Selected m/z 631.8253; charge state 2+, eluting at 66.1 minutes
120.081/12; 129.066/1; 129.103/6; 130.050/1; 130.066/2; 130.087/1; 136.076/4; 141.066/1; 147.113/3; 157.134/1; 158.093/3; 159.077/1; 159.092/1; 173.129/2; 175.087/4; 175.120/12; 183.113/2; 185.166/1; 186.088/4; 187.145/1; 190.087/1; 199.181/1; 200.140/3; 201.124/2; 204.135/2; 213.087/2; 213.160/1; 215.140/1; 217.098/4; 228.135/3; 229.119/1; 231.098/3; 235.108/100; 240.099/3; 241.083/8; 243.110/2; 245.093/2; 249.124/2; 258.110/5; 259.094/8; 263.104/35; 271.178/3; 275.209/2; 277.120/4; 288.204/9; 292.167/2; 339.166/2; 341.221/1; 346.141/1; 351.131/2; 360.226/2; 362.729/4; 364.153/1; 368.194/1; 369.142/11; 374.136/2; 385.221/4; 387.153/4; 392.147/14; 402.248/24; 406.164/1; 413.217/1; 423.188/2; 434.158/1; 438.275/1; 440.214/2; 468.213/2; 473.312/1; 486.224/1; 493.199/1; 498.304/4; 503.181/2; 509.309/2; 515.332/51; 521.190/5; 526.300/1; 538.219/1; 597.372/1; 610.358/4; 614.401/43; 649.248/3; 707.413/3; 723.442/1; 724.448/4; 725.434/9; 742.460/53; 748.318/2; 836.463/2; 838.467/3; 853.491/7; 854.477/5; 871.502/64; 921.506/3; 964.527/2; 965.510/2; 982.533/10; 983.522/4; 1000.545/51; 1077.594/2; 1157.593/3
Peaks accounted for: a2 (235.108), y7 (871.502), y6 (742.460), y8 (1000.545), y4 (515.332), y5 (614.401), b2 (263.104), y3 (402.248), b3 (392.147), y1 (175.120), imm(F) (120.081), internal EEQ-H2O (369.142), y8-H2O (982.533), y6-NH3 (725.434), y2 (288.204), internal EE-H2O (241.083), internal EE (259.094), y7-H2O (853.491), b4 (521.190), y7-NH3 (854.477), internal EQ (258.110), internal EEQ (387.153), y8-NH3 (983.522), internal FE (277.120), y3-NH3 (385.221), y4-NH3 (498.304), internal QV (228.135), y1-NH3 (158.093), internal EQ-H2O (240.099), b5 (649.248), internal EE-CO (231.098), internal QV-CO (200.140), y2-NH3 (271.178), b2-H2O (245.093), b3-H2O (374.136), b6 (748.318), b4-H2O (503.181), internal FE-CO (249.124), internal VL (213.160), a3 (364.153), internal QVL (341.221), internal FEE (406.164), internal VL-CO (185.166), internal EEQV (486.224), a4 (493.199), y5-NH3 (597.372)
Candidate sequences: {"DFEEQVLNLR": 0.99}
Formula: C55H87N15O19; Precursor error: +4.6 ppm; Backbone bonds with an ion: 8 of 9; Neutral mass: 1261.636 Da

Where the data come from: Protease used: trypsin. The experiment used Orbitrap Fusion Lumos as its mass spectrometer.